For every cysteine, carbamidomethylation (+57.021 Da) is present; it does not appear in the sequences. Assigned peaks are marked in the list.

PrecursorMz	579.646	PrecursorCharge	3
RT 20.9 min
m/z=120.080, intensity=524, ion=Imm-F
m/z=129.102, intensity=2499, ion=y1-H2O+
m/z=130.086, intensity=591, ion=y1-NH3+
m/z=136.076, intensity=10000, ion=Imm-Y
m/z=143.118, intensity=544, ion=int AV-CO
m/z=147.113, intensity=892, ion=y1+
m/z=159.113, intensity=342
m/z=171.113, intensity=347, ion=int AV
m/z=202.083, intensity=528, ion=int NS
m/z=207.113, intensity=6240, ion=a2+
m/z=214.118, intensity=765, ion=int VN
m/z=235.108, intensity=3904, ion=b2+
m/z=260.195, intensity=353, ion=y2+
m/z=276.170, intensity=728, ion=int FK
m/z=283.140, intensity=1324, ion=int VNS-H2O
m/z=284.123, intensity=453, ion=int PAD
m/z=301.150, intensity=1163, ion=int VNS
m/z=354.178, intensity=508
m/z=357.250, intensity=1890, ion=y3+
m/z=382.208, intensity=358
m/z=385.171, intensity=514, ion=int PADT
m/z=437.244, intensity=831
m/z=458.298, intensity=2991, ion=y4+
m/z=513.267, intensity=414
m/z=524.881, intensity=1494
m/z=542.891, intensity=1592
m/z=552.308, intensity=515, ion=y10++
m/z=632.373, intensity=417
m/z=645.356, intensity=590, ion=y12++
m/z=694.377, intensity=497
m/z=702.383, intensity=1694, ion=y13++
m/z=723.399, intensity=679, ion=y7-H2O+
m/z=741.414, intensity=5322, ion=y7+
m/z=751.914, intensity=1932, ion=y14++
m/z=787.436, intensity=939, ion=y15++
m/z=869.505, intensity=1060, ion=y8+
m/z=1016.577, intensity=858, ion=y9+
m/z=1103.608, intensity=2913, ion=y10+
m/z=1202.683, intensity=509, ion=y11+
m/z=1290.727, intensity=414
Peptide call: YAVNSVSFKPADTPLK [99%]
Formula: C80H125N19O24
Calculated monoisotopic mass: 1735.9145 Da
Share of listed intensity explained: 89%
Bond coverage: 13 of 15
Observed mass: 1735.916 Da

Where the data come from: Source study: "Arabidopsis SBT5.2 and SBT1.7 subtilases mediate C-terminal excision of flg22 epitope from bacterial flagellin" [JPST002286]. Apoplastic fluid or o-chlorophenol-extracted culture medium proteins (or gel pieces) reduced with TCEP, alkylated, Lys-C/trypsin digested, C18 desalted; flagellin digests extracted without trypsin. Nano-LC C18, Q Exactive DDA, HCD top10. Sample details: organism: Arabidopsis thaliana; strain: Columbia; material: native 2D gel piece of submerged culture medium; genotype: wild type; medium: B5 liquid medium with 1% sucrose; extract: in-gel Lys-C/trypsin digest. Enzyme used for proteolysis: trypsin. The peptide ions were fragmented by HCD; the mass spectrometer was Q Exactive.